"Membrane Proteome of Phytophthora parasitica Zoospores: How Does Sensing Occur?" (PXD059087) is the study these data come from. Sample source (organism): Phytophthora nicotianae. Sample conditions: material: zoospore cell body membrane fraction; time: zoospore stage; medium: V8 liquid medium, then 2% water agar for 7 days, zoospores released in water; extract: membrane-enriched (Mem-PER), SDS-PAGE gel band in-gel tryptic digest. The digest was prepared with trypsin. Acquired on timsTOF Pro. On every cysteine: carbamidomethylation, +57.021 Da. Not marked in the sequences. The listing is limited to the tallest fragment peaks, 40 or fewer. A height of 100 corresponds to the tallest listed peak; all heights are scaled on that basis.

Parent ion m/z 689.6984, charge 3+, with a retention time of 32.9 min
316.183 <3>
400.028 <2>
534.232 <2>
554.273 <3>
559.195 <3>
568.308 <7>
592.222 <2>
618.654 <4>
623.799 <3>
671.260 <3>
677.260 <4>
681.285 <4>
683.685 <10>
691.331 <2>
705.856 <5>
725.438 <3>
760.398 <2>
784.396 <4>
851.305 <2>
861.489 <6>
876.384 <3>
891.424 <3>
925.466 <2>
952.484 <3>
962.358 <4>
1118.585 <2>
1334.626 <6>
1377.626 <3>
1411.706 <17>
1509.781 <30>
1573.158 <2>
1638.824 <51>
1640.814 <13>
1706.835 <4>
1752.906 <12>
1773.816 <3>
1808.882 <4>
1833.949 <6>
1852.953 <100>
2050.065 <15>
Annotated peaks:
861.489,y7
705.856,y12++
1509.781,y13
1638.824,y14
1852.953,y16
316.183,b3
623.799,y11-NH3++
683.685,parent-H2O+++
Plausible peptides:
1. TITIEVFDSAEHHVDLLK (90%)
PTMs: none; Monoisotopic mass: 2066.0684 Da; Precursor error: +2.4 ppm; Bonds covered: 6 of 17; Observed mass: 2066.073 Da; Order not fixed by the main ion series: T1-I2, F7-E11, H12-K18